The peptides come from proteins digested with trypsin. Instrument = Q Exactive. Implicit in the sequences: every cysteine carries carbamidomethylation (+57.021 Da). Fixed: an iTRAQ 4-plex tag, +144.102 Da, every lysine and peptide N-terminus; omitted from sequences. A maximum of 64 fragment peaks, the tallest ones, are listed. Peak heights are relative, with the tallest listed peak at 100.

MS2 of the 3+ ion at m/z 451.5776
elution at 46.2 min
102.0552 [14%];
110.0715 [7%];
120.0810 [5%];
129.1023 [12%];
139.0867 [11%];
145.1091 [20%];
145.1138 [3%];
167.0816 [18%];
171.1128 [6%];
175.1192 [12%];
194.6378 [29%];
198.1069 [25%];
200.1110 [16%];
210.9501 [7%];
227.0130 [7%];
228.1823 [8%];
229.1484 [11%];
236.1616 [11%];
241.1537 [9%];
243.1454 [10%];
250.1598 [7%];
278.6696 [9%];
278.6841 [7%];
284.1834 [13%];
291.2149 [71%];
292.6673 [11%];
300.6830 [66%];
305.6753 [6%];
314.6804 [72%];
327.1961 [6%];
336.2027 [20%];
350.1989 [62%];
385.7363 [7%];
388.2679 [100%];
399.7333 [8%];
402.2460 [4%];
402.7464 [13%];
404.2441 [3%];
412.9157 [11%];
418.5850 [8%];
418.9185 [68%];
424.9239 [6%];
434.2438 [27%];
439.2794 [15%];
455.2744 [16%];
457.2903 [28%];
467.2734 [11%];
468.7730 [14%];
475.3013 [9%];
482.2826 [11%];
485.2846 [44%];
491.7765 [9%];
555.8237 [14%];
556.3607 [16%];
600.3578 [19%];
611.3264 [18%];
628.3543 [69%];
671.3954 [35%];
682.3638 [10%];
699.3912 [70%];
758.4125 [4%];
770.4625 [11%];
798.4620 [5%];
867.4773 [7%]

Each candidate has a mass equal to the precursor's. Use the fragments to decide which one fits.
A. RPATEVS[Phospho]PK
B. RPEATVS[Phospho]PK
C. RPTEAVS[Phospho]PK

Answer: C (RPTEAVS[Phospho]PK).

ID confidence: 0.99
Peak labels: 102.0552 E immonium | 145.1091 whole tag | 171.1128 internal AV | 194.6378 y2++ | 229.1484 y3-H3PO4++ | 241.1537 b3-H2O++ | 250.1598 b3++ | 278.6841 y4-H3PO4++ | 291.2149 y1 | 305.6753 b4-H2O++ | 314.6804 b4++ | 350.1989 b5++ | 388.2679 y2 | 399.7333 b6++ | 418.9185 p-H3PO4+++ | 434.2438 b7-H3PO4++ | 457.2903 y3-H3PO4 | 482.2826 b3-NH3 | 556.3607 y4-H3PO4 | 600.3578 a4 | 611.3264 b4-NH3 | 628.3543 b4 | 671.3954 a5 | 682.3638 b5-NH3 | 699.3912 b5 | 770.4625 a6 | 798.4620 b6 | 867.4773 b7-H3PO4